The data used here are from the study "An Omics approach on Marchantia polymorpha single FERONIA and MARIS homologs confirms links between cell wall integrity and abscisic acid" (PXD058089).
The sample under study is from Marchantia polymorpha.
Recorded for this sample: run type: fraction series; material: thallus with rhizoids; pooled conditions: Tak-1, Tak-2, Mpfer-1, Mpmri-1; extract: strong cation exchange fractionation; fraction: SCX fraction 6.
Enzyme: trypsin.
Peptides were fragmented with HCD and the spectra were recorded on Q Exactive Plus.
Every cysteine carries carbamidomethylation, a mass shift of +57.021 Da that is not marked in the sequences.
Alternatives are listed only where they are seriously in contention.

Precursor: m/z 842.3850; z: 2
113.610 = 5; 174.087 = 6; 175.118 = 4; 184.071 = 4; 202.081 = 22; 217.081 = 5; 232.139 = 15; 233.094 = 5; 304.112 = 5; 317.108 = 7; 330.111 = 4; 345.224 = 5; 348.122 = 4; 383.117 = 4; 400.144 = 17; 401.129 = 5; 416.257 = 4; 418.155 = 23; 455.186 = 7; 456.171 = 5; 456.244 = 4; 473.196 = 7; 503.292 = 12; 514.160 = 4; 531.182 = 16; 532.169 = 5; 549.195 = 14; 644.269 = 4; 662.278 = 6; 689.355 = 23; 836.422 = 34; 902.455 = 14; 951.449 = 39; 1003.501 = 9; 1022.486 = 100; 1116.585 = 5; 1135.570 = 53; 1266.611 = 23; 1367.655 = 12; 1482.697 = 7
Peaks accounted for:
a2	174.087
y1	175.118
b2-H2O	184.071
b2	202.081
internal DT	217.081
y2	232.139
internal TM	233.094
internal SDT	304.112
b3	317.108
internal DTM-H2O	330.111
y3	345.224
internal DTM	348.122
b4-H2O	400.144
b4-NH3	401.129
y4	416.257
b4	418.155
y5	503.292
b5-H2O	531.182
b5-NH3	532.169
b5	549.195
b6-H2O	644.269
b6	662.278
y7	689.355
y8	836.422
y9	951.449
y10	1022.486
y11	1135.570
y12	1266.611
y13	1367.655
Shortlist:
* NSDTMIADFGESAIGR (very strong, 99%)
Elemental formula: C69H110N20O27S
Bond coverage: 13 of 15
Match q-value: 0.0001
Organism: Marchantia polymorpha
Further peaks fit a co-eluting peptide: LGGLDLLTPADTQATAK (2+, m/z 842.96): b5 456.244, y9 902.455, y10 1003.501, y11 1116.585